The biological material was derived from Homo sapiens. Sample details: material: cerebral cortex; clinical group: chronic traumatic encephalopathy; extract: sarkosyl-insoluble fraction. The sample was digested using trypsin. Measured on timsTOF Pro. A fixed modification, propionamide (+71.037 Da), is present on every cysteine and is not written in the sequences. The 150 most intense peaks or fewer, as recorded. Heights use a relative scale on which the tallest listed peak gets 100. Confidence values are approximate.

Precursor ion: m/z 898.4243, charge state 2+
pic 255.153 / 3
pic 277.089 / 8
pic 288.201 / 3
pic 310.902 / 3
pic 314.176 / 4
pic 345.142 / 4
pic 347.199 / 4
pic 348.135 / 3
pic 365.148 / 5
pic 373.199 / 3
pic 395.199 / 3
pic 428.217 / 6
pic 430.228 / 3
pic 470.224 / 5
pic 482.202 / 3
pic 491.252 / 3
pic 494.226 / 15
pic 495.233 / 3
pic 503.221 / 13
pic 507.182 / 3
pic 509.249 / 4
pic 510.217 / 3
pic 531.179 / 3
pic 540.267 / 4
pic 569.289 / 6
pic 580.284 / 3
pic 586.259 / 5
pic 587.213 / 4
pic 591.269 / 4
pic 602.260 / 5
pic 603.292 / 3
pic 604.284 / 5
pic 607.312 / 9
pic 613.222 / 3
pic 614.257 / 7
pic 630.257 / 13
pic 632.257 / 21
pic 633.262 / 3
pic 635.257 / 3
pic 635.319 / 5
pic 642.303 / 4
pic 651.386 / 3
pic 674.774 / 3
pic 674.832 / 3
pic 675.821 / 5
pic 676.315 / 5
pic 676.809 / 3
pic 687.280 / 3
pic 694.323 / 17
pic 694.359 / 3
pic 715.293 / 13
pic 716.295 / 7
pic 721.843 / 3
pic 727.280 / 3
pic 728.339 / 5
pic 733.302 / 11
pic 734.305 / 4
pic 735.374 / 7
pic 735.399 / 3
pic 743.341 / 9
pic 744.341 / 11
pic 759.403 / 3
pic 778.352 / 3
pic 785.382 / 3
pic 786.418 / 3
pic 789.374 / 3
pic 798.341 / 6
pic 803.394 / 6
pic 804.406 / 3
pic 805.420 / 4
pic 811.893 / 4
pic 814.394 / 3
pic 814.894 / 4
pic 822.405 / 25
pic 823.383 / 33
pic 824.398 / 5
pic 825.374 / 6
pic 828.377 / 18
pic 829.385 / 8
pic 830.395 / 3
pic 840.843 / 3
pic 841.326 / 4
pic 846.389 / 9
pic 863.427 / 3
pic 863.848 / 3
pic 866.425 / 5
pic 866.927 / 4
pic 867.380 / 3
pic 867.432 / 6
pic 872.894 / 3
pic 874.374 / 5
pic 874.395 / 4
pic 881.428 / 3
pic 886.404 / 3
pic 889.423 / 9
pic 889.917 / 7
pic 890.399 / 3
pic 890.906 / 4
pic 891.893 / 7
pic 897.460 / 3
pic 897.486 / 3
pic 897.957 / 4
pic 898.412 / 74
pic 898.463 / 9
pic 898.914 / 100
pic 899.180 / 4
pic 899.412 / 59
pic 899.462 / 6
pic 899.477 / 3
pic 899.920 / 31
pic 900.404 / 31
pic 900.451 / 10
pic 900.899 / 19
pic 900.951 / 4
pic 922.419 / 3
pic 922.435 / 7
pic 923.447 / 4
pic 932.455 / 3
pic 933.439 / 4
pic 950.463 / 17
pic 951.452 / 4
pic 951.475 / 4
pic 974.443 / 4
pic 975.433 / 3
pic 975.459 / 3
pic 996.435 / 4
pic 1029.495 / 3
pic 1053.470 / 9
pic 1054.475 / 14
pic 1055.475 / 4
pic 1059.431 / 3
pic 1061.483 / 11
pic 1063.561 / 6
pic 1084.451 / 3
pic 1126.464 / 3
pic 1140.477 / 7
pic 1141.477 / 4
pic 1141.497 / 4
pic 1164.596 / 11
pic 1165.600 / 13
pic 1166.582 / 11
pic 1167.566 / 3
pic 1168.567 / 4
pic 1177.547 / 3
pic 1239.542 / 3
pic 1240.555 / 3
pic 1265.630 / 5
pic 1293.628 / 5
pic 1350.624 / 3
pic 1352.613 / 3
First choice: CPGSDVIMVENANYGR [90%]
Error: +17.3 ppm
Explained intensity: 36%
Organism: Homo sapiens
Measured neutral mass: 1794.834 Da
Residues whose order the peaks leave open: C1-D5, Y14-R16
Assignments: 898.914: precursor++ isotope, 898.412: precursor++, 899.412: precursor++ 2nd isotope, 823.383: y7, 899.920: precursor++ 3rd isotope, 694.323: y6, 630.257: b6, 1166.582: y10, 1053.470: y9, 846.389: a8, 743.341: b7, 922.435: y8, 602.260: a6, 1265.630: y11, 874.374: b8, 509.249: y4, 580.284: y5, 531.179: b5, 395.199: y3